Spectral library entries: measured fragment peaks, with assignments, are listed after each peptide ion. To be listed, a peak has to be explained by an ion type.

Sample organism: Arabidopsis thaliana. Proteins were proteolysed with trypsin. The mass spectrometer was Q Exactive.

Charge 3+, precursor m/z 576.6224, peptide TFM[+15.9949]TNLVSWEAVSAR
120.082 10 imm F
158.093 10 y1-NH3
159.079 4 internal SA
159.092 73 imm W
175.120 20 y1
216.101 7 internal TN
221.130 23 a2
229.130 5 y2-NH3
231.081 4 internal M[+15.9949]T-H2O
246.125 19 internal SW-CO
246.157 8 y2
249.091 9 internal M[+15.9949]T
249.125 8 b2
256.111 3 internal SW-H2O
274.120 26 internal SW
295.111 3 internal FM[+15.9949]
311.173 5 internal TNL-H2O
316.166 10 y3-NH3
329.184 5 internal TNL
333.190 27 y3
363.135 7 internal M[+15.9949]TN
378.148 2 b3-H2O
396.162 10 b3
401.200 3 y7-NH3 2+
403.162 6 internal SWE
432.259 35 y4
474.200 5 internal SWEA
476.220 8 internal M[+15.9949]TNL
503.297 100 y5
593.239 9 b5-H2O
611.255 10 b5
614.334 11 y6-H2O
632.340 78 y6
660.335 8 b6-CH4SO
696.344 2 a6
706.323 14 b6-H2O
724.337 33 b6
818.421 29 y7
887.440 6 y8-H2O
892.431 3 b8-H2O
905.454 95 y8
1004.513 6 y9
Assignment confidence: near certain, 99%

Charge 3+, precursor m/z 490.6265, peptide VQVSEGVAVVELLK
129.103 44 y1-H2O
130.087 14 y1-NH3
147.113 29 y1
211.109 11 b2-NH3
228.136 80 b2
260.198 44 y2
274.104 30 internal SEG
327.203 14 b3
328.187 11 internal VVE
342.204 50 internal VEL
373.174 16 internal VSEG
373.282 49 y3
399.228 12 internal AVVE
441.273 12 internal VVEL
484.316 10 y4-H2O
502.328 53 y4
582.290 14 b6-H2O
600.296 44 b6
699.371 12 b7
700.469 70 y6
771.507 100 y7
869.472 12 b9
Assignment confidence: near certain, 99%

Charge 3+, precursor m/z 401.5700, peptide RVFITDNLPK
120.082 28 imm F
129.103 15 y1-H2O
130.087 6 y1-NH3
147.114 14 y1
189.088 4 internal TD-CO
200.140 5 internal NL-CO
217.084 7 internal TD
226.156 14 y2-H2O
228.136 2 internal NL
228.183 13 a2
230.079 10 internal DN
239.152 1 b2-NH3
244.167 77 y2
256.178 25 b2
313.116 2 internal TDN-H2O
331.126 15 internal TDN
343.163 2 internal DNL
357.252 5 y3
375.252 47 a3
385.236 2 b3-H2O
403.247 100 b3
444.211 5 internal ITDN
454.267 2 y4-NH3
471.297 13 y4
488.337 32 a4
516.333 29 b4
569.297 2 y5-NH3
586.324 17 y5
599.376 3 b5-H2O
669.354 1 y6-H2O
670.345 2 y6-NH3
687.372 25 y6
714.394 2 b6-H2O
732.402 5 b6
828.440 5 b7-H2O
846.444 2 b7
Assignment confidence: near certain, 99%

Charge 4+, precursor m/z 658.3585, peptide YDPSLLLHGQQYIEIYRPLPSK
129.103 12 y1-H2O
130.087 10 y1-NH3
136.077 100 imm Y
147.114 15 y1
157.098 11 y3-H2O 2+
167.082 5 internal PS-H2O
173.129 7 internal SL-CO
185.093 18 internal PS
201.125 9 internal SL
251.104 34 a2
279.099 21 b2
280.166 9 internal PSL-H2O
298.178 12 internal PSL
313.190 5 y3-H2O
314.208 5 internal SLL
331.200 21 y3
411.264 11 internal PSLL
524.348 5 internal PSLLL
541.337 5 y5
588.838 16 y20 4+
589.086 21 y20 4+ isotope
610.337 10 y15 3+
648.026 5 y16 3+
661.407 7 internal PSLLLH
723.423 6 y18 3+
752.429 13 y19 3+
784.776 9 y20 3+
846.474 19 y14 2+
860.507 16 y7
914.995 22 y15 2+
973.584 14 y8
1084.627 7 y18 2+
1085.617 6 y9-NH3
1102.632 28 y9
1215.718 10 y10
Assignment confidence: near certain, 99%